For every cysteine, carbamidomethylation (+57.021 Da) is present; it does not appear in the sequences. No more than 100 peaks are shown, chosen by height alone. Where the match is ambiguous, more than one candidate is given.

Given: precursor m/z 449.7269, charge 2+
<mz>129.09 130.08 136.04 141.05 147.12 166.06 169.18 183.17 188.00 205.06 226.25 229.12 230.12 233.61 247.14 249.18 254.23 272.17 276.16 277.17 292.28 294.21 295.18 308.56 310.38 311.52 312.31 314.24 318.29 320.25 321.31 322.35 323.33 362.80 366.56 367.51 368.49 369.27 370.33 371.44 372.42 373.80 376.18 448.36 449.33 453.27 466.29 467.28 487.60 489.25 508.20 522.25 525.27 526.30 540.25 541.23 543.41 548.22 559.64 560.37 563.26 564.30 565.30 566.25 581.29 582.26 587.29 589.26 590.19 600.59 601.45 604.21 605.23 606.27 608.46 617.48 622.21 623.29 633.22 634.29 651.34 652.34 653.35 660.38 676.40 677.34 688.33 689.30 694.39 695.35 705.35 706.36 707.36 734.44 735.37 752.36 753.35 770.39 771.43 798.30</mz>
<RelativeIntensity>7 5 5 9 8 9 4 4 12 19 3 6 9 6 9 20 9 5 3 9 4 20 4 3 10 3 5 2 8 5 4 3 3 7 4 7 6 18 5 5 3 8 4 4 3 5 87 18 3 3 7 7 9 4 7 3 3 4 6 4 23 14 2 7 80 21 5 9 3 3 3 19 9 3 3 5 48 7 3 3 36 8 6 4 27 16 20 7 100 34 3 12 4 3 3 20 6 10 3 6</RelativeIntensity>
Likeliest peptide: GM(ox)LDRYK, probability 99%
Modified residues: oxidation on M2 | Matched intensity: 45% | Cleavages seen: 5 of 6 | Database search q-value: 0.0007 | Precursor neutral mass: 897.439 Da
Identified fragments: 694.39 [y5]; 466.29 [y3]; 581.29 [y4]; 695.35 [y5 isotope]; 676.40 [y5-H2O]; 563.26 [y4-H2O]; 582.26 [y4 isotope]; 752.36 [b6]; 205.06 [b2]; 467.28 [y3 isotope]; 589.26 [b5]; 318.29 [b3]; 147.12 [y1]; 129.09 [y1-H2O]; 753.35 [b6 isotope]; 136.04 [Imm-Y]; 735.37 [b6-NH3]; 590.19 [b5 isotope]

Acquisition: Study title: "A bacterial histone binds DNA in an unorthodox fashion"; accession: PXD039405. Recorded for this sample: organism: Bdellovibrio bacteriovorus; material: cells; extract: sucrose gradient top fraction (soluble cytosolic proteins); method: LTQ Orbitrap Velos, CID, 120 min stepped gradient. Digested with trypsin. For these spectra the fragmentation method was CID. Fragment tolerance: 0.5 m/z.